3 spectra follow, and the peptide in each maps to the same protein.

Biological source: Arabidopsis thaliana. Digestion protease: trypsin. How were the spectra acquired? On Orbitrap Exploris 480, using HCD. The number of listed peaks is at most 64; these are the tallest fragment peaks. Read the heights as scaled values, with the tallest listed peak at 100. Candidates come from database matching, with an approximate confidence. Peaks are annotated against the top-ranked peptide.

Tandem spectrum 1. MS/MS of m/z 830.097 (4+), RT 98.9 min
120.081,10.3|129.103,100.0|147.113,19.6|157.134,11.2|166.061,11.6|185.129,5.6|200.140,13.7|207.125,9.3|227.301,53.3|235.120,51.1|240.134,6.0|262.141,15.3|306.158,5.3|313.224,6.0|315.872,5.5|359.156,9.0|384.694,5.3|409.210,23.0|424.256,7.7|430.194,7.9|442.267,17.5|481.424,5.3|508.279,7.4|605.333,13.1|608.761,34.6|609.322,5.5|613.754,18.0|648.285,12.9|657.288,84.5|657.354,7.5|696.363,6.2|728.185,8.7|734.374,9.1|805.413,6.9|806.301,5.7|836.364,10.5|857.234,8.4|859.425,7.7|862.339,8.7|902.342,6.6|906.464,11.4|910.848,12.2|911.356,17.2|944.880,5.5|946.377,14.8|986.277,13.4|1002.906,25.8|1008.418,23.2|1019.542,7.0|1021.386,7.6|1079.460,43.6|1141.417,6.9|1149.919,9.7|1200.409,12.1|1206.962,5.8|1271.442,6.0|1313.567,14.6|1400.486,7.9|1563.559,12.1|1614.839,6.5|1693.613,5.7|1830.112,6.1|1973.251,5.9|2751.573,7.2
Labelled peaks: 120.081 Imm-F, 129.103 y1-H2O, 147.113 y1, 157.134 a2, 185.129 b2, 200.140 internal-AK, 207.125 internal-PH-CO, 235.120 internal-PH, 262.141 y2, 306.158 internal-PHA, 313.224 b3, 359.156 internal-KDD, 409.210 y3, 424.256 b4-H2O, 430.194 internal-AKDD, 442.267 b4, 508.279 y4, 605.333 b5, 608.761 y10(2+), 609.322 y5, 648.285 y11-H2O(2+), 657.288 y11(2+), 696.363 y6, 734.374 b6, 805.413 b7, 836.364 y14(2+), 859.425 y7, 906.464 b8, 946.377 y16(2+), 1002.906 b17(2+), 1008.418 y8, 1019.542 b9, 1079.460 y9, 1141.417 y19-NH3(2+), 1149.919 y19(2+), 1313.567 y11
Best candidate: LAKEYEATLEEC[Methylthio]C[Methylthio]AKDDPHAC[Methylthio]YSTVFDK
Posterior probability: 99%
Alternative assignments: -

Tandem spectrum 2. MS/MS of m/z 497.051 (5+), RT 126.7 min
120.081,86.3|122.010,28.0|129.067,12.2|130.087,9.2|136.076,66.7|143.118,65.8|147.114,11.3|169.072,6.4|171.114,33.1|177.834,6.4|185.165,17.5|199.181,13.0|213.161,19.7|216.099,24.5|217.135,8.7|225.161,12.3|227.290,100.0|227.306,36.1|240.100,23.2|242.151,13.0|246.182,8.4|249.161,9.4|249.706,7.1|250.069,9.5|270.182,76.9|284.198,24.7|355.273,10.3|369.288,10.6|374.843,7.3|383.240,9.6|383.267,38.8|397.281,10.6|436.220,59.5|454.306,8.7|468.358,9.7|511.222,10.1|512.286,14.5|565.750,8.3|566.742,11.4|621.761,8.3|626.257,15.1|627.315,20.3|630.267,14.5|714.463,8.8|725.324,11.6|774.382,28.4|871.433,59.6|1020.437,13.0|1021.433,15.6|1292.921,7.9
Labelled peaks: 120.081 Imm-F, 130.087 y1-NH3, 136.076 Imm-Y, 143.118 a2, 147.114 y1, 171.114 b2, 185.165 internal-LV-CO, 213.161 internal-LV, 216.099 internal-SQ, 242.151 internal-LQ, 246.182 y2, 270.182 b3, 355.273 a4, 383.240 y3, 383.267 b4, 397.281 internal-VLIA, 436.220 y7(2+), 512.286 y4, 565.750 y9-H2O(2+), 626.257 internal-PFDEH, 627.315 y5, 630.267 y10-NH3(2+), 714.463 b7, 725.324 internal-PFDEHV, 774.382 y6, 871.433 y7, 1020.437 y8, 1021.433 y8 iso1
Best candidate: GLVLIAFSQYLQQC[Methylthio]PFDEHVK
Posterior probability: 99%
Alternative assignments: -

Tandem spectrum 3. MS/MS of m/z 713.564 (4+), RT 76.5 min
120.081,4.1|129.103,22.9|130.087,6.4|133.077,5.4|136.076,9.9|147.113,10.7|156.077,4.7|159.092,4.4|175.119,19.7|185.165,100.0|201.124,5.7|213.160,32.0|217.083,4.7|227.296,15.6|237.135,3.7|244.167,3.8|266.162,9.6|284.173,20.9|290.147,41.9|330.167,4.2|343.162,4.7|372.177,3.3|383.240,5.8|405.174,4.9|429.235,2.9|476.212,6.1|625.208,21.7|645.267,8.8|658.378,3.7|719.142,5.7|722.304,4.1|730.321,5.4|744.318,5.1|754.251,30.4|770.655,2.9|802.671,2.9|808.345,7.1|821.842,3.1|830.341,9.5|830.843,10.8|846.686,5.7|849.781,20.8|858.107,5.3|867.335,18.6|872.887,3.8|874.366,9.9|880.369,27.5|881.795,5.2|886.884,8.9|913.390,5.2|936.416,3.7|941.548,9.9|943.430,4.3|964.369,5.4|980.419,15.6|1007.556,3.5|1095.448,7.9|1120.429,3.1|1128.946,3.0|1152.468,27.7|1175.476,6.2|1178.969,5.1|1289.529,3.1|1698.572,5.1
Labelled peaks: 175.119 y1, 185.165 a2, 201.124 internal-VT, 213.160 b2, 217.083 internal-TD, 237.135 internal-VH, 266.162 internal-HK, 290.147 y2, 330.167 internal-TDL, 405.174 y3, 429.235 b4, 476.212 y4, 625.208 y5, 645.267 y11(2+), 754.251 y6, 770.655 y19(3+), 808.345 y20(3+), 846.686 y21(3+), 849.781 y14-H2O(2+), 867.335 y7, 880.369 y22(3+), 913.390 y23(3+), 936.416 b16(2+), 980.419 y8, 1095.448 y9, 1152.468 y10, 1289.529 y11
Best candidate: LVTDLTKVHKEC[Methylthio]C[Methylthio]HGDLLEC[Methylthio]ADDR
Posterior probability: 99%
Alternative assignments: -

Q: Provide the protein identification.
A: Albumin (ALB, P02769, Bos taurus).

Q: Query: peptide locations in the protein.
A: GLVLIAFSQYLQQCPFDEHVK (45-65), LVTDLTKVHKECCHGDLLECADDR (257-280), LAKEYEATLEECCAKDDPHACYSTVFDK (372-399).

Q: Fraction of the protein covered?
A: They account for 73 of the protein's 607 residues (12%).